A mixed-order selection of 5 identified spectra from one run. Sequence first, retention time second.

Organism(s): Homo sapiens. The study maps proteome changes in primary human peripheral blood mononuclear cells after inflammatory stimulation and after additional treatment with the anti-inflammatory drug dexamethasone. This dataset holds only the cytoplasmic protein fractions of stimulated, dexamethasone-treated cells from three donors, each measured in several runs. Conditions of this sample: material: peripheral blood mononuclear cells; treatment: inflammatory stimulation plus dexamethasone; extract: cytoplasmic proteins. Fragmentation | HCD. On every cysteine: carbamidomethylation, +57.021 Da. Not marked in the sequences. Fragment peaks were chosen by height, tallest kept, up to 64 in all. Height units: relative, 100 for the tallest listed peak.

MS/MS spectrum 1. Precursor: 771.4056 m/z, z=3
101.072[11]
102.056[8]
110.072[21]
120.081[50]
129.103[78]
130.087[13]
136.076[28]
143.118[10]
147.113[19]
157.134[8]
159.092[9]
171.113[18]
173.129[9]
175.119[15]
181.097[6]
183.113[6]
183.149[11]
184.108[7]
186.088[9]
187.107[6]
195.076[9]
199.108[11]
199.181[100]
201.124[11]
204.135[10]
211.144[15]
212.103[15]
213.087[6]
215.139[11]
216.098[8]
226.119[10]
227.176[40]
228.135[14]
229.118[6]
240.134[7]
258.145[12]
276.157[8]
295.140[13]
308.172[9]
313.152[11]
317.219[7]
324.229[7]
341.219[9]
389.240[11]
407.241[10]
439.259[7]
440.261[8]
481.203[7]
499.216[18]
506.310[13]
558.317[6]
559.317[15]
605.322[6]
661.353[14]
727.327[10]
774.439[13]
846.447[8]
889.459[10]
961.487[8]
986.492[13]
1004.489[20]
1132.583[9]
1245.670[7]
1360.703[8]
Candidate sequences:
1) IINPTNADIDLKDDLGNTLEK (confidence 99%)
Peaks accounted for: 102.056 = imm(E), 129.103 = y1-H2O, 130.087 = y1-NH3, 147.113 = y1, 199.181 = a2, 227.176 = b2, 258.145 = y2-H2O, 276.157 = y2, 295.140 = int NPT-H2O, 313.152 = int NPT, 341.219 = b3, 389.240 = y3, 499.216 = int PTNAD, 661.353 = y6, 774.439 = y7, 889.459 = y8, 986.492 = y18²⁺, 1004.489 = y9, 1132.583 = y10, 1245.670 = y11, 1360.703 = y12
Retention time: 142.8 min

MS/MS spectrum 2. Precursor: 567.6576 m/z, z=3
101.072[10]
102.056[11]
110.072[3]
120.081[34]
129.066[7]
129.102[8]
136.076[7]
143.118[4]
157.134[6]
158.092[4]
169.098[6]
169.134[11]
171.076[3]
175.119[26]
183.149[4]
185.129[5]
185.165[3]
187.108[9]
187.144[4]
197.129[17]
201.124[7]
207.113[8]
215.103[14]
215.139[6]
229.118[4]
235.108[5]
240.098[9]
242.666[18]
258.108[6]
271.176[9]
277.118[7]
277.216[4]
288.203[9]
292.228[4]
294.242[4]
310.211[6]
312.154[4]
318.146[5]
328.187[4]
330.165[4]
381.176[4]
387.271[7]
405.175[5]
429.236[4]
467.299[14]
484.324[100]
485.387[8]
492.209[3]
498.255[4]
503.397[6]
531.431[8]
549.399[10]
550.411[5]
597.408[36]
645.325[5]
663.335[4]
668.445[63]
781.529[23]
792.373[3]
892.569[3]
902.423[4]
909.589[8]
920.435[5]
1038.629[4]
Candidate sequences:
1) VDLTSFEQLALPVLR (confidence 99%)
Peaks accounted for: 101.072 = imm(Q), 102.056 = imm(E), 120.081 = imm(F), 157.134 = int LA-CO, 158.092 = y1-NH3, 169.134 = int PV-CO, 175.119 = y1, 185.129 = int LA, 187.108 = a2, 187.144 = int LT-CO, 197.129 = int PV, 201.124 = int DL-CO, 207.113 = int SF-CO, 215.103 = b2, 215.139 = int LT, 229.118 = int DL, 235.108 = int SF, 240.098 = int EQ-H2O, 242.666 = y4²⁺, 258.108 = int EQ, 271.176 = y2-NH3, 277.118 = int FE, 288.203 = y2, 310.211 = int LPV, 312.154 = int DLT-H2O, 328.187 = b3, 330.165 = int DLT, 387.271 = y3, 405.175 = int FEQ, 429.236 = b4, 467.299 = y4-NH3, 484.324 = y4, 492.209 = int SFEQ, 498.255 = b5-H2O, 597.408 = y5, 645.325 = b6-H2O, 663.335 = b6, 668.445 = y6, 781.529 = y7, 792.373 = b7, 892.569 = y8-NH3, 902.423 = b8-H2O, 909.589 = y8, 920.435 = b8, 1038.629 = y9
Retention time: 230.2 min

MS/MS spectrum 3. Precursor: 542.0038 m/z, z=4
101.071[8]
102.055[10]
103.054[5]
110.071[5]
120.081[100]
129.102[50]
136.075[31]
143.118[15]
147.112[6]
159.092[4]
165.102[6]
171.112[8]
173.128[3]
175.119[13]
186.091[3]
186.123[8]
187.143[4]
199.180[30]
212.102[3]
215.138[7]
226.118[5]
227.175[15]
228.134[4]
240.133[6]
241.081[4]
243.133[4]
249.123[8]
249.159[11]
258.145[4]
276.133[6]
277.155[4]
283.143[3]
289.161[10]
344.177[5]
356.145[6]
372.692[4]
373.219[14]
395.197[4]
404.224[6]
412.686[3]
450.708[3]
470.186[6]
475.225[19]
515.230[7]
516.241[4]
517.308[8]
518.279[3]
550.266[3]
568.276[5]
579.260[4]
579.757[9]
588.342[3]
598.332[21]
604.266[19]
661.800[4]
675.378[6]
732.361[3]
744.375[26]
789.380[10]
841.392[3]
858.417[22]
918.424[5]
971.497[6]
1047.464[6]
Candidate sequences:
1) FEKYFQFQEEGKEGENR (confidence 99%)
Peaks accounted for: 101.071 = imm(Q), 102.055 = imm(E), 120.081 = imm(F), 136.075 = imm(Y), 175.119 = y1, 186.123 = int GK, 240.133 = int EK-H2O, 249.123 = a2, 258.145 = int EK, 276.133 = int FQ, 289.161 = y2, 395.197 = y7²⁺, 450.708 = y8-H2O²⁺, 475.225 = y4, 515.230 = y9-H2O²⁺, 550.266 = b4-H2O, 568.276 = b4, 579.260 = y10-H2O²⁺, 579.757 = y10-NH3²⁺, 604.266 = y5, 661.800 = y11²⁺, 732.361 = y6, 789.380 = y7, 918.424 = y8, 1047.464 = y9
Retention time: 49.9 min

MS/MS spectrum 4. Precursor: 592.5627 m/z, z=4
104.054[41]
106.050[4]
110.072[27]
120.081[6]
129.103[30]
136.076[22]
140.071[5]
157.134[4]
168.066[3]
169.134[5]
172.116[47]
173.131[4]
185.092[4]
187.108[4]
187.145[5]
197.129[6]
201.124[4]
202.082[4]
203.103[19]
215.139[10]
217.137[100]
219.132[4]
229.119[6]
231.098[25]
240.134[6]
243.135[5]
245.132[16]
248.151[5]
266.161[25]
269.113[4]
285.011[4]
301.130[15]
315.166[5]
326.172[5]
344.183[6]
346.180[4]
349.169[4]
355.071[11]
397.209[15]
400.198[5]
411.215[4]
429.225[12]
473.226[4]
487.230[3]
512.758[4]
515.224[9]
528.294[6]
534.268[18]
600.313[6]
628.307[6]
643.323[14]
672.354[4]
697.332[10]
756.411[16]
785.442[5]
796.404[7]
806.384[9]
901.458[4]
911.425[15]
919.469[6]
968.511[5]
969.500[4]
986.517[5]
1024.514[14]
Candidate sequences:
1) MLTELEKALNSIIDVYHKYS (confidence 99%)
Peaks accounted for: 104.054 = imm(M), 106.050 = y1, 110.072 = imm(H), 136.076 = imm(Y), 187.145 = int LT-CO, 197.129 = int LT-H2O, 201.124 = int SI, 202.082 = int NS, 203.103 = int TE-CO, 215.139 = int LT, 217.137 = a2, 229.119 = int ID, 231.098 = int TE, 243.135 = int EL, 245.132 = b2, 266.161 = int HK, 269.113 = y2, 301.130 = int YH, 315.166 = int LNS, 326.172 = int LTE-H2O, 344.183 = int LTE, 346.180 = b3, 349.169 = y5²⁺, 397.209 = y3, 400.198 = int VYH, 429.225 = int YHK, 473.226 = int TELE, 512.758 = y8²⁺, 515.224 = int DVYH, 528.294 = int VYHK, 534.268 = y4, 697.332 = y5, 796.404 = y6, 911.425 = y7, 1024.514 = y8
Retention time: 228.2 min

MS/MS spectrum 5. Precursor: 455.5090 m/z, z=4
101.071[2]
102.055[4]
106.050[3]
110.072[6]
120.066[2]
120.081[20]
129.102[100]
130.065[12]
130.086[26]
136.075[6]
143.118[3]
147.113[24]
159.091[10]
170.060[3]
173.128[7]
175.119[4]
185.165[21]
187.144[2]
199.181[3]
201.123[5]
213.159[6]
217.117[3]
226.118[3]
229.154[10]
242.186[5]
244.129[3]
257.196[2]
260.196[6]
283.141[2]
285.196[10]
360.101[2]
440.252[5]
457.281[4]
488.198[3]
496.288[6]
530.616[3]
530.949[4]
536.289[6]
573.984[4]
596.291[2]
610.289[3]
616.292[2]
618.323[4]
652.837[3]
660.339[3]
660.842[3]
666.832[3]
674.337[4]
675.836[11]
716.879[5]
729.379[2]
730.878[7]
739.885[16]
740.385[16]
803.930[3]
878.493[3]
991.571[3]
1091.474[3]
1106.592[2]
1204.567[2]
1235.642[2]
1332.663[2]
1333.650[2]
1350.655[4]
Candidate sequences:
1) VLKKDEDLFREWLK (confidence 99%)
Peaks accounted for: 102.055 = imm(E), 120.081 = imm(F), 129.102 = y1-H2O, 130.086 = y1-NH3, 147.113 = y1, 159.091 = imm(W), 185.165 = a2, 213.159 = b2, 242.186 = y2-H2O, 244.129 = int KD, 257.196 = int KK, 260.196 = y2, 360.101 = int DED, 488.198 = int KDED, 496.288 = y7²⁺, 536.289 = y12³⁺, 573.984 = y13³⁺, 618.323 = y9²⁺, 666.832 = y10-H2O²⁺, 675.836 = y10²⁺, 730.878 = y11-H2O²⁺, 739.885 = y11²⁺, 740.385 = y11²⁺ iso1, 803.930 = y12²⁺, 878.493 = y6, 991.571 = y7, 1106.592 = y8, 1235.642 = y9, 1332.663 = y10-H2O, 1333.650 = y10-NH3, 1350.655 = y10
Retention time: 100.8 min